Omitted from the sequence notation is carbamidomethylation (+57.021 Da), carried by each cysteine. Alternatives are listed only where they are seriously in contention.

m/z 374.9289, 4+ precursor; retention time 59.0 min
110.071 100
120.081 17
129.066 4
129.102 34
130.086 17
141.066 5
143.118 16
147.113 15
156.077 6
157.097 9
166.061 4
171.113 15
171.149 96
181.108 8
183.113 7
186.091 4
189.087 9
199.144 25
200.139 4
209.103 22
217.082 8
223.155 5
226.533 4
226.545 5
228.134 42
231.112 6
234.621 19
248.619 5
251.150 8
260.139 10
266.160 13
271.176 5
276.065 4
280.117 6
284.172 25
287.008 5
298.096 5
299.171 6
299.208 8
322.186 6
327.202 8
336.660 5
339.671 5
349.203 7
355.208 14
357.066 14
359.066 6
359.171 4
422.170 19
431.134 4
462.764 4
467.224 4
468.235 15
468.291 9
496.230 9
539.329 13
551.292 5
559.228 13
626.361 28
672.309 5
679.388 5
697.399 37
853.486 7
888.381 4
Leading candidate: GT(-18.01)FAHLSELHCDK - high
Assignments:
110.071 100 imm. H
120.081 17 imm. F
129.066 4 ?
129.102 34 y1-H2O
130.086 17 y1-NH3
141.066 5 b2
143.118 16 ?
147.113 15 y1
156.077 6 ?
157.097 9 ?
166.061 4 ?
171.113 15 ?
171.149 96 ?
181.108 8 ?
183.113 7 ?
186.091 4 ?
189.087 9 ?
199.144 25 ?
200.139 4 ?
209.103 22 ?
217.082 8 ?
223.155 5 ?
226.533 4 ?
226.545 5 ?
228.134 42 ?
231.112 6 ?
234.621 19 ?
248.619 5 b5²⁺
251.150 8 ?
260.139 10 a3
266.160 13 ?
271.176 5 ?
276.065 4 ?
280.117 6 y4²⁺
284.172 25 ?
287.008 5 ?
298.096 5 ?
299.171 6 ?
299.208 8 ?
322.186 6 internal AHL
327.202 8 ?
336.660 5 y5²⁺
339.671 5 b7-H2O²⁺
349.203 7 ?
355.208 14 ?
357.066 14 ?
359.066 6 ?
359.171 4 b4
422.170 19 y3
431.134 4 ?
462.764 4 ?
467.224 4 internal HLSE
468.235 15 a5
468.291 9 ?
496.230 9 b5
539.329 13 ?
551.292 5 ?
559.228 13 y4
626.361 28 ?
672.309 5 y5
679.388 5 ?
697.399 37 ?
853.486 7 ?
888.381 4 y7

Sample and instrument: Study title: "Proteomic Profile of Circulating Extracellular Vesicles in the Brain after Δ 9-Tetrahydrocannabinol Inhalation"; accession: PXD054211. The sample was obtained from Rattus norvegicus. Sample conditions: strain: Wistar; material: cerebrospinal fluid extracellular vesicles; extract: size-exclusion EV isolation, RIPA lysis, tryptic digest. The digest was prepared with trypsin. Instrument of acquisition: Q Exactive HF-X.